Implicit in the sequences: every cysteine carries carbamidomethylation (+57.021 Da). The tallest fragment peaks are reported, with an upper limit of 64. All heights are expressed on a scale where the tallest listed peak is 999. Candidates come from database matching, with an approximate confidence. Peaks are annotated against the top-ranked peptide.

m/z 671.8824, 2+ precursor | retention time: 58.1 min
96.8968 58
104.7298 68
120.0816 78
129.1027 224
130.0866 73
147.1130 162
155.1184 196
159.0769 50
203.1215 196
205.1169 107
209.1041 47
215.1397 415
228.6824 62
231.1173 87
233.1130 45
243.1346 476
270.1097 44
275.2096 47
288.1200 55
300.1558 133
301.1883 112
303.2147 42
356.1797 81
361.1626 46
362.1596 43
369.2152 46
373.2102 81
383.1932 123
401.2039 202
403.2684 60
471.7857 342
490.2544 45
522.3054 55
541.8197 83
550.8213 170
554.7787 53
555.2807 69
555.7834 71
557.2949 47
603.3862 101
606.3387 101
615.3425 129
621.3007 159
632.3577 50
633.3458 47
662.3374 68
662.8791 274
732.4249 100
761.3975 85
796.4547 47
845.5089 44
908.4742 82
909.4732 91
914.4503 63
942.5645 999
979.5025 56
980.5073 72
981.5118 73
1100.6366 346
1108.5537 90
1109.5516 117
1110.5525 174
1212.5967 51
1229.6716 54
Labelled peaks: 147.1130: y1 +K | 275.2096: y2 +K | 403.2684: y3 +Q | 603.3862: y5 +TV | 732.4249: y6 +E | 845.5089: y7 +L | 942.5645: y8 +P | 471.7857: y8^2 | 522.3054: y9^2 +T | 1100.6366: y10 +G | 550.8213: y10^2 | 1229.6716: y11 +E | 615.3425: y11^2 | 243.1346: b2 +IE | 300.1558: b3 +G | 401.2039: b4 +T | 129.1027: y1-H2O | 130.0866: y1-NH3 | 541.8197: y10-H2O^2 | 606.3387: y11-H2O^2 | 383.1932: b4-H2O | 215.1397: a2 | 373.2102: a4 | 662.8791: precursor-H2O^2 | 159.0769: int. GT | 270.1097: int. EGT-H2O | 288.1200: int. EGT | 369.2152: int. GTPL
Plausible peptides: {"IEGTPLETVQKK": "99%"}
Mods: none
Theoretical neutral mass: 1341.7504 Da
Precursor error: -0.1 ppm
Cleavages seen: 10 of 11
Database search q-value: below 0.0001
Organism: Mus musculus

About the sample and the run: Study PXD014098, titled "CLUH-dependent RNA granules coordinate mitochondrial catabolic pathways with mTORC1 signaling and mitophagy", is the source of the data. The sample originates from Mus musculus. Sample details: material: primary hepatocytes; genotype: liver-specific Cluh knockout. The digest was prepared with trypsin. How were the spectra acquired? On Q Exactive, using HCD.